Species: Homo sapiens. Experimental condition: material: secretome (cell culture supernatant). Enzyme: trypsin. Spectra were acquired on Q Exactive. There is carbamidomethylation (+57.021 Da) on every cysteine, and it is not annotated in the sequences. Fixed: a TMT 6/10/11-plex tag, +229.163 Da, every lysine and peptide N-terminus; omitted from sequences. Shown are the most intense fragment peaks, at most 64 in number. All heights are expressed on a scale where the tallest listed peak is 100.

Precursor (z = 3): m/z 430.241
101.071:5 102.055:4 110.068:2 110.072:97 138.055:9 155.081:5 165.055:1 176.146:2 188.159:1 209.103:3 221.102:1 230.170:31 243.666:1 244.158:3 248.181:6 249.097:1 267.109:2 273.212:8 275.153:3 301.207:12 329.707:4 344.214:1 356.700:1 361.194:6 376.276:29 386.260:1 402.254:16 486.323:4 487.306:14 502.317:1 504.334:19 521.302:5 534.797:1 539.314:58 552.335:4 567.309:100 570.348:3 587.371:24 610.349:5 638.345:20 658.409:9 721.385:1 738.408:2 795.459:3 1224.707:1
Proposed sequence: AEHAM(+15.99)QK - confident
Matched intensity: 88% | Bond coverage: 5 of 6 | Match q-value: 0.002 | Source protein: Utrophin (UTRN, P46939) | Location: 2103-2109 | Protein's organism: Homo sapiens | Order taken from the database: E2-H3
Ion assignments: 376.276 y1, 504.334 y2, 301.207 b1, 567.309 b3, 638.345 b4, 486.323 y2-H2O, 487.306 y2-NH3, 244.158 y2-NH3++, 587.371 y3-CH4SO, 658.409 y4-CH4SO, 275.153 b3-H2O++, 721.385 b5-CH4SO, 273.212 a1, 402.254 a2, 539.314 a3, 610.349 a4, 209.103 HA internal, 249.097 EH-H2O internal, 267.109 EH internal, 101.071 immonium Q, 102.055 immonium E, 110.072 immonium H, 230.170 tag ion